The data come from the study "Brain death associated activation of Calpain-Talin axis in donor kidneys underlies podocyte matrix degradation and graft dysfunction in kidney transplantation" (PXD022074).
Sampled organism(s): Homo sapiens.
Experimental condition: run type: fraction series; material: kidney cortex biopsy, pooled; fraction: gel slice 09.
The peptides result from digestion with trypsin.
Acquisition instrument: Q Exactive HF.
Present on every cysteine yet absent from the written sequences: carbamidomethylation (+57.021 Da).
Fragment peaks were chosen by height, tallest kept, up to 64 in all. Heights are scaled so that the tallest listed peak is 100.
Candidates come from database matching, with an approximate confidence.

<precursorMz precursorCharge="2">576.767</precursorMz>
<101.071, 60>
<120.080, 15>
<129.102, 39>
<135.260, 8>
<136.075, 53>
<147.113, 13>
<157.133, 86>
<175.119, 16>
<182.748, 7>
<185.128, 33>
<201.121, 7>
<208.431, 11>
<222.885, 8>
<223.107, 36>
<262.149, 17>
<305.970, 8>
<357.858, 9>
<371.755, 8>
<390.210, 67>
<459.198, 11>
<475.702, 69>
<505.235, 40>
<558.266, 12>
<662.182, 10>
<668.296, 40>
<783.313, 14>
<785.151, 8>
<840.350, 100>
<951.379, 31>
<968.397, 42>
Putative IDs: {"ALQGDYDQSR": 0.99}
Modifications: none
Monoisotopic mass: 1151.5207 Da
Backbone bonds with an ion: 8 of 9
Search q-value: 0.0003
Protein match: Mitotic spindle assembly checkpoint protein MAD1 (MAD1L1, Q9Y6D9)
Residues: 530-539
Species: Homo sapiens
Order not shown by the fragments: A1-L2
Labelled peaks: 840.35 [y7], 157.13 [a2], 475.70 [y8-H2O++], 390.21 [y3], 101.07 [imm Q], 136.08 [imm Y], 968.40 [y8], 505.24 [y4], 668.30 [y5], 185.13 [b2], 951.38 [y8-NH3], 262.15 [y2], 175.12 [y1], 783.31 [y6]